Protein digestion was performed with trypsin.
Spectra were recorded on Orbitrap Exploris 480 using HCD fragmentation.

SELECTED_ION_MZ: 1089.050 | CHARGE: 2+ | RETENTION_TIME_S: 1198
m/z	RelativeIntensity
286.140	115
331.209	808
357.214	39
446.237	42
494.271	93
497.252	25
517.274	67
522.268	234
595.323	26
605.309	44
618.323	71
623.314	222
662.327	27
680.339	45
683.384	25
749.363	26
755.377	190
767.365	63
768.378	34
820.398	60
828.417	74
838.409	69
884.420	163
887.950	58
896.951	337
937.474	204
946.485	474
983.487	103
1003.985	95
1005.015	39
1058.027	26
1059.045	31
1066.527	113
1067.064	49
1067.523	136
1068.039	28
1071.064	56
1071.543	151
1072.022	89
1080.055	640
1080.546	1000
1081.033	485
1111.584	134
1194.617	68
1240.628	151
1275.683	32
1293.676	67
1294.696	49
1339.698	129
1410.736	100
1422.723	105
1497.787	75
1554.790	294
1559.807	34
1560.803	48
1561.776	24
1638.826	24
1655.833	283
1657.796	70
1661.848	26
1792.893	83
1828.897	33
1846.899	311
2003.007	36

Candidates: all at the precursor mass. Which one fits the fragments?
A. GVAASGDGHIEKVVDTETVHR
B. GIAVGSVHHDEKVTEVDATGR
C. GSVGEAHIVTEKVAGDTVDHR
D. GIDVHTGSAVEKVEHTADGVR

Option: D; peptide: GIDVHTGSAVEKVEHTADGVR.

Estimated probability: 0.99
Interpreted peaks:
- precursor-NH3^2, 1080.55
- y3, 331.21
- precursor-H2O^2, 1080.06
- y18^2, 946.49
- y17^2, 896.95
- b18, 1846.90
- y15, 1554.79
- y16, 1655.83
- b5, 522.27
- b6, 623.31
- b10, 937.47
- y7, 755.38
- y8, 884.42
- y11, 1240.63
- b11 iso1, 1067.52
- y10, 1111.58
- y12, 1339.70
- b3, 286.14
- b11, 1066.53
- b14, 1422.72
- y9, 983.49
- y13, 1410.74
- y19^2, 1003.99
- a5, 494.27
- y17, 1792.89
- y14, 1497.79
- y16^2, 828.42
- y6, 618.32
- b9, 838.41
- b12, 1194.62
- y5, 517.27
- b13, 1293.68
- b8, 767.37
- b9-H2O, 820.40
- y17-H2O^2, 887.95
- b7, 680.34
- b6-H2O, 605.31
- y4, 446.24
- internal-VEK, 357.21
- b20, 2003.01
- b18-H2O, 1828.90
- b13-H2O, 1275.68
- b7-H2O, 662.33
- b8-H2O, 749.36
- a6, 595.32
- y16-NH3, 1638.83